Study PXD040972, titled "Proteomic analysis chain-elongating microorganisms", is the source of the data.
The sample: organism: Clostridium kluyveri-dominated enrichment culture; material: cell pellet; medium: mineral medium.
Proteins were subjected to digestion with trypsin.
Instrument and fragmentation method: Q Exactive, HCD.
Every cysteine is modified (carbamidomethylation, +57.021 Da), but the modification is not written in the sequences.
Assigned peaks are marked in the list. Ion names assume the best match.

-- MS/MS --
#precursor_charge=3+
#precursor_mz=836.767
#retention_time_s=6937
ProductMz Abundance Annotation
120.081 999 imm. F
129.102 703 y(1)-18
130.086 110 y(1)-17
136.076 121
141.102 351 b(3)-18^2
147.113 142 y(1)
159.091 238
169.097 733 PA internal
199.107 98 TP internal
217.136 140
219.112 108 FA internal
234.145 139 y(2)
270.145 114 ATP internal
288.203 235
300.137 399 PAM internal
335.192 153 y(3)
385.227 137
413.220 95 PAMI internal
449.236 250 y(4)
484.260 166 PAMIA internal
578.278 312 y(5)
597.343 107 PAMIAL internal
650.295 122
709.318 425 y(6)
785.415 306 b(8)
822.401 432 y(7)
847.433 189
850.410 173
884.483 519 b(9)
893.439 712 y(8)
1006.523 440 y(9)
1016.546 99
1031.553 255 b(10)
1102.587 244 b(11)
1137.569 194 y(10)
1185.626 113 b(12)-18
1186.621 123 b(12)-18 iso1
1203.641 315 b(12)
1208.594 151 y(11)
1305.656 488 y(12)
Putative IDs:
- KLGSGNLDVFATPAMIALMENTSK | very high, 99%
Modified residues: none
Formula: C109H182N28O35S2
Calculated mass: 2507.2764 Da
Intensity explained: 87%
Precursor neutral mass: 2507.279 Da